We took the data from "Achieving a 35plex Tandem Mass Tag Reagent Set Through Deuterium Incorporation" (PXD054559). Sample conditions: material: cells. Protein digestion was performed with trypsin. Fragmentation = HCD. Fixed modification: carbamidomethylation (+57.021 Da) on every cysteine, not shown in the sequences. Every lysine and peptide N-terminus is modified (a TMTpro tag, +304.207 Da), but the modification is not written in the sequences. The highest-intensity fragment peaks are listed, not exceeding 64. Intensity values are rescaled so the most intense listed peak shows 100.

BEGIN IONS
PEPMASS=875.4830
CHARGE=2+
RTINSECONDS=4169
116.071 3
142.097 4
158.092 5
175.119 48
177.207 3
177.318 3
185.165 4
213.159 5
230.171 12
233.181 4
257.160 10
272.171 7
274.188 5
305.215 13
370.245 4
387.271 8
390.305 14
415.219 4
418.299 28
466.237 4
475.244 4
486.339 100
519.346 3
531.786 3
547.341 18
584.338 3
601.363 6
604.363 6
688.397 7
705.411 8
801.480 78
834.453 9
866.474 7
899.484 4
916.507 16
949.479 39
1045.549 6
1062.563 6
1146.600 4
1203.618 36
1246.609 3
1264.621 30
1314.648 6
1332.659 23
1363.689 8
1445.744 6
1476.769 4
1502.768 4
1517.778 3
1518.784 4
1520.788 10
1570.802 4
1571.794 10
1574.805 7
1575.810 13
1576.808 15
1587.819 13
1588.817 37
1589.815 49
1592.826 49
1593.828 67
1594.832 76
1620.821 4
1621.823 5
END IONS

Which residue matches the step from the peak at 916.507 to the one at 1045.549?
Delta = 129.042; match: glutamate (E) (residue mass 129.043).

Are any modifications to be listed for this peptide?
None.

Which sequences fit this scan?
LEGTEDLSDVLVR [99%]

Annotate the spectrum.
175.12 y1; 274.19 y2; 387.27 y3; 486.34 y4; 601.36 y5; 688.40 y6; 801.48 y7; 916.51 y8; 1045.55 y9; 1146.60 y10; 1203.62 y11; 1332.66 y12; 418.30 b1; 547.34 b2; 604.36 b3; 705.41 b4; 834.45 b5; 949.48 b6; 1062.56 b7; 1264.62 b9; 1363.69 b10; 1476.77 b11; 158.09 y1-NH3; 257.16 y2-NH3; 370.25 y3-NH3; 584.34 y5-NH3; 899.48 y8-NH3; 1314.65 y12-H2O; 1246.61 b9-H2O; 390.31 a1; 519.35 a2; 866.47 precursor-H2O++; 185.17 internal VL-CO; 213.16 internal VL; 415.22 internal LSDV; 305.22 cleaved tag

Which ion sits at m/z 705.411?
m/z 705.411 is identified as b4, representing the first 4 residues (LEGT), charge 1+.